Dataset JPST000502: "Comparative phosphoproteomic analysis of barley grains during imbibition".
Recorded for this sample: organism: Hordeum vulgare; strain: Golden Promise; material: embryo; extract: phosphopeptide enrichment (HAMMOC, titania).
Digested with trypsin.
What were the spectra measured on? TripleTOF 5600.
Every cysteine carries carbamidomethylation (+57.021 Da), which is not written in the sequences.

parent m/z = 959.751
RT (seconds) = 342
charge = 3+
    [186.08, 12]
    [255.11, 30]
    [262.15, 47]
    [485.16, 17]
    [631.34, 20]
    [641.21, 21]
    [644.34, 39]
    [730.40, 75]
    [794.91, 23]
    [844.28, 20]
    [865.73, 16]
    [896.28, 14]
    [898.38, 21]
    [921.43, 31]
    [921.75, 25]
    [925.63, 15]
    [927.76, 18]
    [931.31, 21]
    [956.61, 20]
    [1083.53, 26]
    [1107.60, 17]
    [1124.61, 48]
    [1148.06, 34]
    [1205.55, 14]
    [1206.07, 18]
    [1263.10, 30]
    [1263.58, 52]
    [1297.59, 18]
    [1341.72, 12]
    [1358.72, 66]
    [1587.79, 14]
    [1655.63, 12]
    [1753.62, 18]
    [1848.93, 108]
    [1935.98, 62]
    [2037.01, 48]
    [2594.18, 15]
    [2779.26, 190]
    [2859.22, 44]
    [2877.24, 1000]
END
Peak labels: 262.15: y2, 644.34: y6, 1124.61: y10, 631.34: y11²⁺, 1358.72: y12, 730.40: y13²⁺, 794.91: y14²⁺, 1848.93: y16, 1935.98: y17, 2037.01: y18, 1083.53: y19²⁺, 1148.06: y20²⁺, 1205.55: y21²⁺, 1263.10: y22²⁺, 186.08: b2, 1753.62: b15, 1107.60: y10-NH3, 1341.72: y12-NH3, 2594.18: y23-H3PO4, 1297.59: y23-H3PO4²⁺, 255.11: b3-H3PO4, 485.16: b5-H3PO4, 844.28: b8-H3PO4, 931.31: b9-H3PO4, 1655.63: b15-H3PO4, 2877.24: prec
Assignment: NAS[Phospho]DDEETSPYETPHPNIRPVGESR, 0.99
Mods: phosphorylation on S3
Calculated monoisotopic mass: 2876.2250 Da
Share of listed intensity explained: 79%
Cleavages seen: 15 of 24
Residues whose order the peaks leave open: N1-A2, P10-Y11, P16-R19, P20-E23, S24-R25